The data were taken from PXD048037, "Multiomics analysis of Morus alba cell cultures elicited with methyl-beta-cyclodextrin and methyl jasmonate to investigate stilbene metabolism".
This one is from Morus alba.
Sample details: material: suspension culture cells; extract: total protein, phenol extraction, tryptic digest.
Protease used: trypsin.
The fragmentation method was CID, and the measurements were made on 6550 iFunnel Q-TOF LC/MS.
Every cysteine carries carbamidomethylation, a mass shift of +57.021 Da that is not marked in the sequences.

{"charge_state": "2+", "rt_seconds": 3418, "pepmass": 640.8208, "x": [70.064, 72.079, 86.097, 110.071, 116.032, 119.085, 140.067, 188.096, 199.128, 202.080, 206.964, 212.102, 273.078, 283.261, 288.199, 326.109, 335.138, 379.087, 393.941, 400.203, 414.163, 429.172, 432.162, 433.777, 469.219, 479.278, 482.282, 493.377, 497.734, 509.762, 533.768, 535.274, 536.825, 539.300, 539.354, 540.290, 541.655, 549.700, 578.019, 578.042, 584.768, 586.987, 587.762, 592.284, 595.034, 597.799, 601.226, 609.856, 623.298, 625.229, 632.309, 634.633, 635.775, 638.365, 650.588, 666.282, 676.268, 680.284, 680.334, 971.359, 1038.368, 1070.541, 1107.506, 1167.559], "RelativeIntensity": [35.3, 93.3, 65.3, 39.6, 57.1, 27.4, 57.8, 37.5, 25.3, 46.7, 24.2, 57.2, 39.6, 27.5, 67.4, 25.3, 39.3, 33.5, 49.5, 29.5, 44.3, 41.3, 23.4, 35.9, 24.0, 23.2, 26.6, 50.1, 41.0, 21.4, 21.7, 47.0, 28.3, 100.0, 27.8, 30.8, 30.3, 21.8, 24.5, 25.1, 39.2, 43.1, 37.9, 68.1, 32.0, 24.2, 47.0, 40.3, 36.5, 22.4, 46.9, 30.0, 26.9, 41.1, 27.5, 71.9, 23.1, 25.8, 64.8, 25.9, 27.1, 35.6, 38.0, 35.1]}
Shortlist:
- PNSENTVGGHLR [very high]
Modified residues: none
Chemical formula: C52H85N19O19
Precursor error: +0.1 ppm
Backbone bonds with an ion: 6 of 11
Termini: one end was not made by the enzyme
Interpreted peaks: 70.064 (immonium P) | 72.079 (immonium V) | 86.097 (immonium L/I) | 110.071 (immonium H) | 212.102 (b2) | 288.199 (y2) | 482.282 (y4) | 535.274 (y10++) | 539.300 (y5) | 592.284 (y11++) | 632.309 (precursor-NH3++) | 638.365 (y6)